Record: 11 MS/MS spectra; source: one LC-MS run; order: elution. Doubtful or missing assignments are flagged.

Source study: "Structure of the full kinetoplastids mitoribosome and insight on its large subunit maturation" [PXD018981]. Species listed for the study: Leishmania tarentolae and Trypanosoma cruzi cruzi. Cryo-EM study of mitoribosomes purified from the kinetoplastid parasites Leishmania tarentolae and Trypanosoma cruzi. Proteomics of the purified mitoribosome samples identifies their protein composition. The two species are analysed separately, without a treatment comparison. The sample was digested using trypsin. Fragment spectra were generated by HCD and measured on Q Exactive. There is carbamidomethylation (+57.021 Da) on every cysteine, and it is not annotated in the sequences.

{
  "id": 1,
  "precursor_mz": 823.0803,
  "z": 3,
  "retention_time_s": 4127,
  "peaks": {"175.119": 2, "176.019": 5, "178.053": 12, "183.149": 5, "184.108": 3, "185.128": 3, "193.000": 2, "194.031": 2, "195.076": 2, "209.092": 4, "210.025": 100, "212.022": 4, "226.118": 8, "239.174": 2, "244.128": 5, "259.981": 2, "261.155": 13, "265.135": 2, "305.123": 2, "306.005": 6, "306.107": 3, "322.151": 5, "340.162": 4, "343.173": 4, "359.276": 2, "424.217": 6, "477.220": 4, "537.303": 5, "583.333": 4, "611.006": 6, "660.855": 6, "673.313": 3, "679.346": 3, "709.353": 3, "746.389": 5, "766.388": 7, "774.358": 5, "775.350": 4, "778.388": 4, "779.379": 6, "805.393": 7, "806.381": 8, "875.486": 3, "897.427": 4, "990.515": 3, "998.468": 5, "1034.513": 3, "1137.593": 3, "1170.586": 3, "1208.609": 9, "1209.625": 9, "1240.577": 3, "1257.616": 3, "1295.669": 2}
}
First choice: NPQHTLRGEHSPLTSTGDLYNK isolated at M+2, 90%
Calculated monoisotopic mass: 2464.2095 Da; Species: Leishmania tarentolae; Order taken from the database: N1-Q3, T5-H10, P12-L13, S15-T16, G17-D18, N21-K22
Peak annotations:
184.108 → a2
195.076 → b2-NH3
244.128 → y2-NH3
261.155 → y2
322.151 → b3-H2O
340.162 → b3
343.173 → internal RGE
424.217 → y3
477.220 → b4
537.303 → y4
709.353 → y6
897.427 → y8
998.468 → y9
1170.586 → b10
1208.609 → y11
1240.577 → b11-NH3
1257.616 → b11
1295.669 → y12

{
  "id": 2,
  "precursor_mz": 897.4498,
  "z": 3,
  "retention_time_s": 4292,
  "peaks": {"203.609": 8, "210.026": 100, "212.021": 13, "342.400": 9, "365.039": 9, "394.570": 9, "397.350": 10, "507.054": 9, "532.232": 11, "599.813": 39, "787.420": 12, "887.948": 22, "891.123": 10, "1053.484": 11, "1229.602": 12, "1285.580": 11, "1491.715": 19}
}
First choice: VSNIREVREDVYGPSGGSAGTAPSQR isolated at M+1, 60%
Peak annotations:
599.813 → b10++
787.420 → y8
891.123 → precursor-H2O+++
1229.602 → y14
1491.715 → y16

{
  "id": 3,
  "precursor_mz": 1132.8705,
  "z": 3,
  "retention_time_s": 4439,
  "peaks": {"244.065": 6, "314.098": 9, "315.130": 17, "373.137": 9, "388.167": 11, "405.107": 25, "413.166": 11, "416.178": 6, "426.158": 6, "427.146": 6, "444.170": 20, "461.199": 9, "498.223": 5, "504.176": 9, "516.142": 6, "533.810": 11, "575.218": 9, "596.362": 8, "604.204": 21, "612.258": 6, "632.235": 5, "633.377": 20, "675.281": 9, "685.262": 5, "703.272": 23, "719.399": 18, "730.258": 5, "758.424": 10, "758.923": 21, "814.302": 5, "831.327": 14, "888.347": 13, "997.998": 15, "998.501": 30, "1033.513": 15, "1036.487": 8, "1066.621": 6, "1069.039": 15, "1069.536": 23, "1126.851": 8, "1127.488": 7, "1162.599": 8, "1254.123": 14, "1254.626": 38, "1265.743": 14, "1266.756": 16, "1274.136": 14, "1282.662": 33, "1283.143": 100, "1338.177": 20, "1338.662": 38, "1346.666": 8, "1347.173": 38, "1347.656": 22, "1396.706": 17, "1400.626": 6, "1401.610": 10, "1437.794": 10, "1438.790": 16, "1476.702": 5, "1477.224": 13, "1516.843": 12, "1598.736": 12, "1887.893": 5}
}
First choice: AQDECVQGPSSVAAPSEEDGDAKGAQTLPAPRR isolated at M+2, 90%
Calculated monoisotopic mass: 3393.5855 Da; Species: Leishmania tarentolae; Order taken from the database: A1-D3, P9-V12, P15-D19, G20-D21, A22-K23, G24-L28, P29-R33
Peak annotations:
315.130 → b3
373.137 → internal QDE
388.167 → internal CVQ
405.107 → internal DEC
416.178 → a4
426.158 → b4-H2O
427.146 → b4-NH3
444.170 → b4
504.176 → internal DECV
533.810 → y10++
596.362 → y5
604.204 → b5
633.377 → y12++
675.281 → a6
685.262 → b6-H2O
703.272 → b6
719.399 → y14++
814.302 → b7-NH3
831.327 → b7
888.347 → b8
997.998 → y19++
998.501 → y19++ isotope
1033.513 → y20++
1066.621 → y10
1069.039 → y21++
1069.536 → y21++ isotope
1254.123 → y25++
1254.626 → y25++ isotope
1265.743 → y12
1266.756 → y12 isotope
1274.136 → y26-NH3++
1346.666 → y27++
1347.173 → y27++ isotope
1400.626 → b14
1437.794 → y14
1438.790 → y14 isotope

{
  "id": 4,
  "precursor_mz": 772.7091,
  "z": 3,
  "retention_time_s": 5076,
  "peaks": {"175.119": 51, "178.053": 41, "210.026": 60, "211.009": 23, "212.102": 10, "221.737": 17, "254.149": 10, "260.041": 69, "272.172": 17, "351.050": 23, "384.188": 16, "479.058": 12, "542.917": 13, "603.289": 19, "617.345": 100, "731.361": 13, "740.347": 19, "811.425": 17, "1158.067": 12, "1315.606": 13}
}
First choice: GRYPEHLFADESTGHPIMTR isolated at M+2, 90%
Calculated monoisotopic mass: 2313.0960 Da; Species: Leishmania tarentolae; Order taken from the database: G1-E5, L7-E11, S12-T13, G14-H15, P16-T19
Peak annotations:
175.119 → y1
603.289 → b5
617.345 → y5
740.347 → b6
811.425 → y7
1315.606 → b11

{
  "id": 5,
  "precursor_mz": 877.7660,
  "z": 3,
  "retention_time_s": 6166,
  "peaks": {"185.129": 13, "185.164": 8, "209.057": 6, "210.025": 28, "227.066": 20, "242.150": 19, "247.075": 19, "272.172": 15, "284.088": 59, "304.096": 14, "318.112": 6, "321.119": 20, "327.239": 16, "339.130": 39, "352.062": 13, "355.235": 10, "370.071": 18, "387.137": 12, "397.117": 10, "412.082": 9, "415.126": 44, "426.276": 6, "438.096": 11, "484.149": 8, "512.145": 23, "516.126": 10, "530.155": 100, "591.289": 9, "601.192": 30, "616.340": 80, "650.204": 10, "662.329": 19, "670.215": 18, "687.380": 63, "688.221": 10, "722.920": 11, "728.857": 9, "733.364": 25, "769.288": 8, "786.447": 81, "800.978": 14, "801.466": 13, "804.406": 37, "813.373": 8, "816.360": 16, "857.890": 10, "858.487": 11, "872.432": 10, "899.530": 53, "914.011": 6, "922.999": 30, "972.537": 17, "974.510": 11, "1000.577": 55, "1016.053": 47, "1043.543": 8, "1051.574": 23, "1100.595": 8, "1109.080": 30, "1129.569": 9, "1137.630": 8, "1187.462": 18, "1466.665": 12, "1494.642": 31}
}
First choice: EN[Ammonia-loss]GMDASVEDRPPLHTLVAPTTAAR, 75%
Peak annotations:
209.057 → b2-H2O
227.066 → b2
247.075 → internal MD
284.088 → b3
304.096 → internal GMD
318.112 → internal MDA
397.117 → b4-H2O
415.126 → b4
512.145 → b5-H2O
530.155 → b5
601.192 → b6
616.340 → y6
670.215 → b7-H2O
687.380 → y7
688.221 → b7
722.920 → y14++
769.288 → b8-H2O
786.447 → y8
816.360 → b15++
858.487 → y16++
899.530 → y9
922.999 → y17++
972.537 → y18++
1000.577 → y10
1016.053 → y19++
1051.574 → y20++
1109.080 → y21++
1137.630 → y11
1187.462 → b11
1466.665 → a14
1494.642 → b14

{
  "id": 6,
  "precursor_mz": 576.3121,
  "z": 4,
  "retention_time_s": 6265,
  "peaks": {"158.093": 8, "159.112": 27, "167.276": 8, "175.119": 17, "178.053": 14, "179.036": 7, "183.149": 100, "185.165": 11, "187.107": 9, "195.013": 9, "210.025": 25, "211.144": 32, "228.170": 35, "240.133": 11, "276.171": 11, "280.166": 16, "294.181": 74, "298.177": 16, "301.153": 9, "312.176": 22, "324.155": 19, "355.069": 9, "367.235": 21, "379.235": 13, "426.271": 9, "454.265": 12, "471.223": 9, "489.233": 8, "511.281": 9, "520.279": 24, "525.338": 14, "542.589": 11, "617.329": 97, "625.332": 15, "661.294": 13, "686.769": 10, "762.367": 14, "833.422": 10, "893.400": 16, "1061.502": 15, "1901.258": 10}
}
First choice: VKPISVNNAETERFVPPEFK isolated at M+1, 90%
Calculated monoisotopic mass: 2300.2165 Da; Species: Leishmania tarentolae; Order taken from the database: V1-K2, P3-S5, V6-E10, T11-V15, P17-E18, F19-K20
Peak annotations:
211.144 → b2-NH3
228.170 → b2
276.171 → y2-H2O
280.166 → internal PIS-H2O
294.181 → y2
298.177 → internal PIS
301.153 → internal SVN
324.155 → internal PPE
426.271 → internal KPIS
471.223 → internal PPEF
520.279 → y4
525.338 → b5
617.329 → y5
625.332 → y10++

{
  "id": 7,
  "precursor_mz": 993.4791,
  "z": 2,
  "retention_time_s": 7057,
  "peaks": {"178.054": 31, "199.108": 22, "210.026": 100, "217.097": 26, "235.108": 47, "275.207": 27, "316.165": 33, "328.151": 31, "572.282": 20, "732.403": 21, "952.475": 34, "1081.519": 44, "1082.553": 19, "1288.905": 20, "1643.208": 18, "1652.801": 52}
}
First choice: FSVPTEMLEGYN[Deamidated]DNIKK, 45% / FSVPTEMLEGYNDN[Deamidated]IKK, 40%
Positional isomers that this scan does not fully resolve.
Species: Leishmania tarentolae
Peak annotations (top candidate):
199.108 → internal PT
217.097 → b2-H2O
235.108 → b2
275.207 → y2
316.165 → b3-H2O
328.151 → internal PTE
952.475 → y8
1081.519 → y9

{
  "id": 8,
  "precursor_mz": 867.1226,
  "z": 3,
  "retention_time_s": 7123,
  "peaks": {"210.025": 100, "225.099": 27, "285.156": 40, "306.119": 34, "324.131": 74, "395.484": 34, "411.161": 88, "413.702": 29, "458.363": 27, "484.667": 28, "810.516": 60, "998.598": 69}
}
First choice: GEHSPLTSTGDLYNKSTPLLQALR isolated at M+1, 60%
Peak annotations:
225.099 → internal HS
306.119 → b3-H2O
324.131 → b3
411.161 → b4
810.516 → y7
998.598 → y9

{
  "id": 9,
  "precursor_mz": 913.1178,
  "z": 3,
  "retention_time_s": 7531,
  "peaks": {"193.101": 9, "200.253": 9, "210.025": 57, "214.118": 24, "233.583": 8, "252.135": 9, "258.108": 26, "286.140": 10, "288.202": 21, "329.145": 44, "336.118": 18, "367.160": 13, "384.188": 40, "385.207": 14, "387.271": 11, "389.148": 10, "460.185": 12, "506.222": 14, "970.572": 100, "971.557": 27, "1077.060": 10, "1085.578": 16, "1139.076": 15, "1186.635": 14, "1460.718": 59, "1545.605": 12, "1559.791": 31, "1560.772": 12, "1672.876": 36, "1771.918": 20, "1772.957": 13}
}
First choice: AAADMGYDAVVLVNCTDPTQEKVLR isolated at M+1, 99%
Calculated monoisotopic mass: 2735.3259 Da; Species: Leishmania tarentolae; Order taken from the database: G6-V10, N14-C15, P18-K22, L24-R25
Peak annotations:
214.118 → b3
258.108 → internal QE
286.140 → internal DAV
288.202 → y2
329.145 → b4
336.118 → internal GYD
385.207 → internal DAVV
387.271 → y3
389.148 → internal AADM
460.185 → b5
970.572 → y8
1085.578 → y9
1139.076 → y20++
1186.635 → y10
1460.718 → y12
1559.791 → y13
1672.876 → y14
1771.918 → y15

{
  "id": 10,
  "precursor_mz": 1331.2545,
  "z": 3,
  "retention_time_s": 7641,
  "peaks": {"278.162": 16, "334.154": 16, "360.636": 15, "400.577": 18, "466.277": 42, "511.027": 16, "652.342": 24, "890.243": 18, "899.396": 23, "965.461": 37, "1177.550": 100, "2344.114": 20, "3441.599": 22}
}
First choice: FWAPHMEWGVENTPSMEQYQEHVPDTPDADYRK isolated at M+1, 55%
Peak annotations:
334.154 → b2
466.277 → y3
652.342 → y5
899.396 → b7
965.461 → y8
1177.550 → y10

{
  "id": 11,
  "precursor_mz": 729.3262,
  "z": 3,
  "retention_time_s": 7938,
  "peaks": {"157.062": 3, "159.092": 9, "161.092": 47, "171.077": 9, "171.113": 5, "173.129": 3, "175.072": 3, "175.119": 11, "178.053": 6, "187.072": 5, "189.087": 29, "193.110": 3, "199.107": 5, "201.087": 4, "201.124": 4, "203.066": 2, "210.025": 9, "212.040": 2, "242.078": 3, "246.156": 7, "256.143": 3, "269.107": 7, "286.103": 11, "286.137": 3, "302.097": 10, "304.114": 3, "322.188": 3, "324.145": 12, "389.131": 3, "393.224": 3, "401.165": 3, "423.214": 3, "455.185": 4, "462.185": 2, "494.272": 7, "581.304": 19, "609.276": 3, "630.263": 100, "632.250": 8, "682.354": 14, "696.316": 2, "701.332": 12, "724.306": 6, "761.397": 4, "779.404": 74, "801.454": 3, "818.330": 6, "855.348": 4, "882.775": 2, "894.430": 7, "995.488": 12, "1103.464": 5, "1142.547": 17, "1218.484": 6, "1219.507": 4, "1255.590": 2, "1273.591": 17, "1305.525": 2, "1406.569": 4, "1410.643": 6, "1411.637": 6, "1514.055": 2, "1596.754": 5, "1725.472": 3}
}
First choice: TSDGEVWHMFTDPTSTAFR isolated at M+1, 99%
Calculated monoisotopic mass: 2183.9582 Da; Species: Leishmania tarentolae; Order taken from the database: T1-S2, G4-W7
Peak annotations:
159.092 → immonium W
161.092 → a2
171.077 → b2-H2O
171.113 → internal PT-CO
175.072 → internal SD-CO
175.119 → y1
187.072 → internal GE
189.087 → b2
199.107 → internal PT
203.066 → internal SD
269.107 → internal HM
286.103 → b3-H2O
302.097 → internal DGE
304.114 → b3
322.188 → y2
324.145 → internal WH
389.131 → internal SDGE
393.224 → y3
401.165 → internal DGEV
423.214 → internal VWH
455.185 → internal WHM
494.272 → y4
581.304 → y5
682.354 → y6
761.397 → y7-H2O
779.404 → y7
894.430 → y8
995.488 → y9
1142.547 → y10
1273.591 → y11
1406.569 → b12
1410.643 → y12
1411.637 → y12 isotope